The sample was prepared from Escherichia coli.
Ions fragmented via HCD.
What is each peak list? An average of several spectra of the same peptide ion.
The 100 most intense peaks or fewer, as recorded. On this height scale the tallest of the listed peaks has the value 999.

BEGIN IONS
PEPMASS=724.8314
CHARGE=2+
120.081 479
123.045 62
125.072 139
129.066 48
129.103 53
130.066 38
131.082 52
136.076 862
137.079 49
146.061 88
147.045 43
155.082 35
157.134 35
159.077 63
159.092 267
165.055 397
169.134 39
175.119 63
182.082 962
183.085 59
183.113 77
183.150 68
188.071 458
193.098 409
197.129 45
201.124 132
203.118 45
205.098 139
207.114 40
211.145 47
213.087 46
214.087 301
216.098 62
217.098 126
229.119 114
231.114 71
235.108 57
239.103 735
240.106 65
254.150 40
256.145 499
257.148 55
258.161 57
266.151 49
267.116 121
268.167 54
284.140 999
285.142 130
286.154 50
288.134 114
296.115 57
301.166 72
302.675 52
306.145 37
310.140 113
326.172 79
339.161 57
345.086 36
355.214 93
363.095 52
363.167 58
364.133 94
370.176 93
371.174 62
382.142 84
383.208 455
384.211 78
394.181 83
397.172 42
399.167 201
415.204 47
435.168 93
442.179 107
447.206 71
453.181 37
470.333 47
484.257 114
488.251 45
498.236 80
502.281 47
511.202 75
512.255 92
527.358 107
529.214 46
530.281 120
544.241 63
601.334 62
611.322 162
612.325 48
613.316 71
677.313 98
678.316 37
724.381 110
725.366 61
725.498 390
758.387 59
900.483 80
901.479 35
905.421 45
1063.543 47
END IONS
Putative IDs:
1. LDPWVFM[Oxidation]FSAGY 0.99
PTMs: oxidation on M7 | Calculated mass: 1447.6482 Da | Explained intensity: 47% | Protein's organism: Escherichia coli
Annotation:
182.08 y1
239.10 y2
310.14 y3
397.17 y4
544.24 y5
229.12 b2
326.17 b3
512.26 b4
611.32 b5
758.39 b6
905.42 b7
201.12 a2
484.26 a4
216.10 int. SAG
288.13 int. FSA-18
306.15 int. FSA
363.17 int. FSAG
364.13 int. M[Oxidation]FS-18
382.14 int. M[Oxidation]FS
383.21 int. PWV
394.18 int. VFM[Oxidation]
399.17 int. DPW
442.18 int. FM[Oxidation]F
453.18 int. M[Oxidation]FSA
498.24 int. DPWV
529.21 int. FM[Oxidation]FS
530.28 int. PWVF
677.31 int. PWVFM[Oxidation]
120.08 imm F
136.08 imm Y
159.09 imm W
137.08 imm Y M+1
183.09 y1 M+1
240.11 y2 M+1
384.21 int. PWV M+1
612.33 b5 M+1
678.32 int. PWVFM[Oxidation] M+1